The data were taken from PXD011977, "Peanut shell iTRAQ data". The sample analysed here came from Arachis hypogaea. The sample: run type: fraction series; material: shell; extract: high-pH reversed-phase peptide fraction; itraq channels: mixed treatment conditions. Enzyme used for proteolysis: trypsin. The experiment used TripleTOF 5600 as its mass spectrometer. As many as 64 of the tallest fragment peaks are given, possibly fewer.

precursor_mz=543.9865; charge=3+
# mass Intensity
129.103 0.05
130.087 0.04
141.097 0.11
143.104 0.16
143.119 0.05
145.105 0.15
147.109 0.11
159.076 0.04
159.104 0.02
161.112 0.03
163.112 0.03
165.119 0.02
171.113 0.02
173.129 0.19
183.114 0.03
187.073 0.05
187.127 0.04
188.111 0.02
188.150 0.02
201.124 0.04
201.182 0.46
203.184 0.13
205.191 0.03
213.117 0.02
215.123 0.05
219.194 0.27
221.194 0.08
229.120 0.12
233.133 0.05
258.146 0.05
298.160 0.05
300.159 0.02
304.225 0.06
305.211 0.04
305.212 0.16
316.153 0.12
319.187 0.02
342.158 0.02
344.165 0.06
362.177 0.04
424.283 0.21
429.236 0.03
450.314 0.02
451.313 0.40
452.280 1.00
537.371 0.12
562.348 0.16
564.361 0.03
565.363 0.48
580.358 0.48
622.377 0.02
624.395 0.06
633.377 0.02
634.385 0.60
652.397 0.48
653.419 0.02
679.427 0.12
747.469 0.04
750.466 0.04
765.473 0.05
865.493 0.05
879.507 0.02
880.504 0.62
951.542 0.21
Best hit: [iTRAQ8plex]-FLSIDAVEK[iTRAQ8plex] [very high, 99%]
Mods: an iTRAQ 8-plex tag on the N-terminus and an iTRAQ 8-plex tag on K9 | Chemical formula: C61[13C]14H124N16[15N]2O21 | Calculated monoisotopic mass: 1628.9599 Da | Matched intensity: 68% | Bond coverage: 8 of 8 | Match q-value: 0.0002
Peak annotations:
  143.12 internal AV-CO
  159.08 internal DA-CO
  171.11 internal AV
  173.13 internal LS-CO
  187.07 internal DA
  201.12 internal LS
  305.21 tag ion
  424.28 a1
  429.24 internal LSID
  451.31 y1
  452.28 b1
  537.37 a2
  562.35 y2-H2O
  565.36 b2
  580.36 y2
  624.40 a3
  634.39 b3-H2O
  652.40 b3
  679.43 y3
  747.47 b4-H2O
  750.47 y4
  765.47 b4
  865.49 y5
  880.50 b5
  951.54 b6